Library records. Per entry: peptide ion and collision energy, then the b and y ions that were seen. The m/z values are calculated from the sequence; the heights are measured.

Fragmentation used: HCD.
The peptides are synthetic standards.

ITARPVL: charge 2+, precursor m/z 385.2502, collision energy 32
132.1019 3 y1
215.1390 6 b2
286.1761 14 b3
328.2231 10 y3
442.2773 7 b4
484.3242 4 y4
555.3613 50 y5
638.3984 5 b6
656.4090 100 y6

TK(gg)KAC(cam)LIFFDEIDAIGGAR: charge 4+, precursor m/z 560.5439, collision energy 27
175.1190 4 y1
237.1452 7 y5++
303.1775 10 y3
330.1772 1 y7++
344.1928 4 b2
360.1990 100 y4
386.7192 1 y8++
408.7234 1 b6++
465.2655 5 b7++
473.2831 36 y5
538.7997 14 b8++
544.3202 26 y6
612.3339 13 b9++
659.3471 59 y7
669.8474 29 b10++
703.3556 2 b5
712.3644 1 y13++
734.3687 68 b11++
768.9065 1 y14++
772.4312 3 y8
790.9107 6 b12++
816.4396 6 b6
848.4242 24 b13++
848.9218 22 y15++
883.9427 17 b14++
884.4404 15 y16++
929.5237 13 b7
1076.5922 7 b8
1223.6605 2 b9

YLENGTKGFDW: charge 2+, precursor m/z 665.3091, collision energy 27
205.0972 59 y1
277.1547 78 b2
320.1241 38 y2
406.1973 15 b3
520.2402 4 b4
527.2354 2 y9++
563.2642 9 b10++
583.7775 5 y10++
652.3090 15 y5
678.3093 2 b6
753.3566 9 y6
806.4043 3 b7
810.3781 32 y7
863.4258 4 b8
924.4210 62 y8
1010.4942 14 b9
1053.4636 100 y9
1125.5211 33 b10
1166.5476 14 y10

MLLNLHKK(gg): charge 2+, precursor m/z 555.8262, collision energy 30
245.1318 83 b2
261.1557 20 y1
358.2159 13 b3
377.2219 10 y5++
389.2507 40 y2
433.7640 56 y6++
472.2588 12 b4
490.3060 36 y7++
526.3096 51 y3
585.3429 7 b5
639.3937 30 y4
722.4018 5 b6
753.4366 76 y5
866.5207 100 y6
979.6047 19 y7

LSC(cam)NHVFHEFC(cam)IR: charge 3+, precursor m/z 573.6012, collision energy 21
175.1190 4 y1
201.1234 22 b2
288.2030 2 y2
361.1540 2 b3
429.7000 2 b7++
431.2054 13 y6++
448.2337 2 y3
475.1969 1 b4
498.2294 26 b8++
504.7396 14 y7++
554.2739 16 y8++
562.7507 32 b9++
595.3021 20 y4
612.2559 6 b5
622.8033 14 y9++
636.2849 4 b10++
679.8248 24 y10++
711.3243 5 b6
724.3447 21 y5
759.8401 95 y11++
772.8423 3 b12++
803.3561 100 y12++
858.3927 5 b7
861.4036 4 y6
995.4516 2 b8
1008.4720 2 y7

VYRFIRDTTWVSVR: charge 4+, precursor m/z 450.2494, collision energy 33
175.1190 31 y1
181.1133 2 y3++
230.6475 2 y4++
263.1390 1 b2
274.1874 10 y2
361.2194 100 y3
418.2505 2 b6++
419.2401 2 b3
460.2878 35 y4
475.7640 14 b7++
526.2878 6 b8++
566.3085 2 b4
566.9740 4 y13+++
576.8116 31 b9++
646.3671 5 y5
669.8513 22 b10++

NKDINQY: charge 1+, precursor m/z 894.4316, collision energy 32
243.1452 41 b2
310.1397 20 y2
358.1721 100 b3
424.1827 25 y3
471.2562 82 b4
585.2991 45 b5
713.3577 33 b6